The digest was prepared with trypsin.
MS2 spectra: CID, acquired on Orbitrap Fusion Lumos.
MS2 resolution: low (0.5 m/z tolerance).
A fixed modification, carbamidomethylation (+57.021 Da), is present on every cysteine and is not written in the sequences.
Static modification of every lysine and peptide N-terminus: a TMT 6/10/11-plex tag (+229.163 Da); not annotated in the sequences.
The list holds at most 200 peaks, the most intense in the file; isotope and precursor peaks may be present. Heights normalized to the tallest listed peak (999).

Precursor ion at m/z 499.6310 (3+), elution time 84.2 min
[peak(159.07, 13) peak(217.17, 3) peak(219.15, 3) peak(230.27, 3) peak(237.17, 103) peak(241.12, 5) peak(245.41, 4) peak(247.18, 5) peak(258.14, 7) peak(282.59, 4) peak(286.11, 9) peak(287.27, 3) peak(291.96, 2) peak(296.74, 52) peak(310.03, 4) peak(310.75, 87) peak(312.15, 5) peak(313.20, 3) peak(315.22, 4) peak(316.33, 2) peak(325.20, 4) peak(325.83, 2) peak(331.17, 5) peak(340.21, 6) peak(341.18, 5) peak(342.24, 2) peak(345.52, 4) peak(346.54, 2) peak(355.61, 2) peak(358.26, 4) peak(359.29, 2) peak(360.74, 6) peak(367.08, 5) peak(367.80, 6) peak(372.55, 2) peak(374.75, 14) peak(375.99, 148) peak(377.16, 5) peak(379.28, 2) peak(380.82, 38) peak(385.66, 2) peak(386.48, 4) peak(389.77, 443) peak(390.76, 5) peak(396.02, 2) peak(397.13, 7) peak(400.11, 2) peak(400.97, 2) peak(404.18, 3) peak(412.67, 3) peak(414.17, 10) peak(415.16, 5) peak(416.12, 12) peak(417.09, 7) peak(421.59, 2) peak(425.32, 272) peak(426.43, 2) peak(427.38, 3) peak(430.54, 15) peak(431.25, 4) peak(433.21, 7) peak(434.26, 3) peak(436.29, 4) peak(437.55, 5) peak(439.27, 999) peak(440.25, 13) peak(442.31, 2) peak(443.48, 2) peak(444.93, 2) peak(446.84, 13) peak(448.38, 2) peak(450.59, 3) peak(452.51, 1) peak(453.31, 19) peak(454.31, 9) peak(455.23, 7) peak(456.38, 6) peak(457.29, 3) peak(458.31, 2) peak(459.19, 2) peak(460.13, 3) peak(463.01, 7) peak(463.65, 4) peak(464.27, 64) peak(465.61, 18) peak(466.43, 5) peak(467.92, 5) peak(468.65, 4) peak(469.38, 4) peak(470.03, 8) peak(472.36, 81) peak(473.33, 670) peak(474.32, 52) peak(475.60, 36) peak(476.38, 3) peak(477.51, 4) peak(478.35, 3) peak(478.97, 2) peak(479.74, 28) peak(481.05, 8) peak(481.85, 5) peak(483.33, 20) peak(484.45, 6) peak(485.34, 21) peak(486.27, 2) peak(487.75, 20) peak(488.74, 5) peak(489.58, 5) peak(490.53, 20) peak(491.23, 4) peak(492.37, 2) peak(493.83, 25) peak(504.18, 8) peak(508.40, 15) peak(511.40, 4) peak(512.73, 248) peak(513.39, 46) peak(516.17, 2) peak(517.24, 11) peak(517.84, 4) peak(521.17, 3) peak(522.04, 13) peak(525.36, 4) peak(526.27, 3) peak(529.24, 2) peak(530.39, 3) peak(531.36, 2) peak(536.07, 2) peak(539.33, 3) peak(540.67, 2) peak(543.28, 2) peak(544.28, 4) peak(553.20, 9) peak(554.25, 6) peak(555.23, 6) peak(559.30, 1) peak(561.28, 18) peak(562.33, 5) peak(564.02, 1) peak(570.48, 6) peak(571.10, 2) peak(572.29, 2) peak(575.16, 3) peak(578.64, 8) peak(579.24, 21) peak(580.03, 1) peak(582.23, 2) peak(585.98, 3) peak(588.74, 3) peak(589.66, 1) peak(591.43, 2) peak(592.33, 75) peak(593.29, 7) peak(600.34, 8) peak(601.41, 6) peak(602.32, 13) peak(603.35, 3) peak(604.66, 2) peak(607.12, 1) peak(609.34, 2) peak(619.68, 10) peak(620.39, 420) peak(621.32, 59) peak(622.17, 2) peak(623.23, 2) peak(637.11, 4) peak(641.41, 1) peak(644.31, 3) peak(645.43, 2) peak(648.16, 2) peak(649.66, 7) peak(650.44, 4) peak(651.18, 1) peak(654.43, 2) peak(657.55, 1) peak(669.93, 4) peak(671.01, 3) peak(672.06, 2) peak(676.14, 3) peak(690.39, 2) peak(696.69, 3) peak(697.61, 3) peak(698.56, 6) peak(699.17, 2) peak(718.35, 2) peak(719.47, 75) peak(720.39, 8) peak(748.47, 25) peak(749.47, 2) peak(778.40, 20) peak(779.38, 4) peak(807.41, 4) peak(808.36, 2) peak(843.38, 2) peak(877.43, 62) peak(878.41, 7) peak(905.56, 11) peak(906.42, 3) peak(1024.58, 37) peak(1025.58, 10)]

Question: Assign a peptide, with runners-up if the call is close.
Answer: PHQWVFPK
Probability: 99%

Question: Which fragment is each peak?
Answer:
  473.33 y2 +PK
  237.17 y2^2+
  620.39 y3 +F
  310.75 y3^2+
  719.47 y4 +V
  464.27 b2 +PH
  592.33 b3 +Q
  296.74 b3^2+
  778.40 b4 +W
  389.77 b4^2+
  877.43 b5 +V
  439.27 b5^2+
  1024.58 b6 +F
  512.73 b6^2+
  380.82 b4-H2O^2+
  493.83 precursor-H2O^3+
  474.32 y2 iso1
  593.29 b3 iso1
  621.32 y3 iso1
  720.39 y4 iso1
  779.38 b4 iso1
  878.41 b5 iso1
  1025.58 b6 iso1

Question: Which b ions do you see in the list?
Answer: b2, b3, b4, b5 and b6.

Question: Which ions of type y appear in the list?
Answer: y2, y3 and y4.